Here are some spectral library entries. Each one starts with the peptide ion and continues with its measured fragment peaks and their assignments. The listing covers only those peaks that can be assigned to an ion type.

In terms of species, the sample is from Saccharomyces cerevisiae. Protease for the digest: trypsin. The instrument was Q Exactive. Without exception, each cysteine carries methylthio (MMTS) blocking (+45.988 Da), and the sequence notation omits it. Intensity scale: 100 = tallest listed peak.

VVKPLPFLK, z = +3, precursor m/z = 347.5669
MZ=84.081, y=40, ion=immonium K-NH3
MZ=86.097, y=25, ion=immonium L/I
MZ=120.081, y=14, ion=immonium F
MZ=129.102, y=100, ion=y1-H2O
MZ=130.086, y=10, ion=y1-NH3
MZ=147.112, y=22, ion=y1
MZ=171.149, y=28, ion=a2
MZ=183.149, y=12, ion=PL-CO internal
MZ=199.144, y=9, ion=b2
MZ=211.143, y=3, ion=PL internal
MZ=217.133, y=12, ion=PF-CO internal
MZ=226.154, y=2, ion=KP internal
MZ=228.170, y=4, ion=VK internal
MZ=242.186, y=3, ion=y2-H2O
MZ=245.128, y=27, ion=PF internal
MZ=252.661, y=8, ion=y4++
MZ=260.196, y=22, ion=y2
MZ=339.238, y=4, ion=KPL internal
MZ=357.730, y=2, ion=y6++
MZ=358.212, y=10, ion=LPF internal
MZ=407.263, y=13, ion=y3
MZ=421.778, y=3, ion=y7++
MZ=455.263, y=4, ion=PLPF internal
MZ=504.315, y=49, ion=y4
MZ=537.375, y=3, ion=b5
MZ=568.348, y=3, ion=PLPFL internal
MZ=714.454, y=30, ion=y6
How sure: 0.99

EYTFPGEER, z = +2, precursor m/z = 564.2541
MZ=84.045, y=3, ion=immonium E-H2O
MZ=102.055, y=2, ion=a1
MZ=112.087, y=6, ion=immonium R-NH3
MZ=120.081, y=33, ion=immonium F
MZ=129.113, y=3, ion=immonium R
MZ=136.076, y=12, ion=immonium Y
MZ=157.108, y=3, ion=y1-H2O
MZ=158.092, y=8, ion=y1-NH3
MZ=175.119, y=100, ion=y1
MZ=221.128, y=6, ion=TF-CO internal
MZ=249.124, y=3, ion=TF internal
MZ=265.118, y=26, ion=a2
MZ=275.102, y=7, ion=b2-H2O
MZ=287.135, y=38, ion=y2-NH3
MZ=293.112, y=6, ion=b2
MZ=294.141, y=11, ion=y5++
MZ=304.161, y=20, ion=y2
MZ=376.150, y=12, ion=b3-H2O
MZ=394.159, y=2, ion=b3
MZ=490.224, y=8, ion=y4
MZ=570.252, y=3, ion=y5-NH3
MZ=587.278, y=83, ion=y5
MZ=734.347, y=14, ion=y6
MZ=835.396, y=24, ion=y7
How sure: 0.99

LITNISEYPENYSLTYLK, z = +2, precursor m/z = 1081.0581
MZ=188.103, y=6, ion=TN-CO internal
MZ=199.179, y=30, ion=a2
MZ=216.097, y=42, ion=TN internal
MZ=227.174, y=28, ion=b2
MZ=311.172, y=6, ion=ITN-H2O internal
MZ=328.223, y=6, ion=b3
MZ=329.181, y=25, ion=ITN internal
MZ=341.143, y=6, ion=PEN internal
MZ=414.272, y=7, ion=a4
MZ=424.257, y=6, ion=b4-H2O
MZ=425.241, y=10, ion=b4-NH3
MZ=442.266, y=30, ion=b4
MZ=504.207, y=6, ion=YPEN internal
MZ=524.308, y=10, ion=y4
MZ=555.349, y=10, ion=b5
MZ=724.421, y=11, ion=y6
MZ=1001.515, y=9, ion=y8
MZ=1227.621, y=100, ion=y10
MZ=1390.685, y=42, ion=y11
MZ=1519.741, y=18, ion=y12
MZ=1606.751, y=53, ion=y13
How sure: 0.99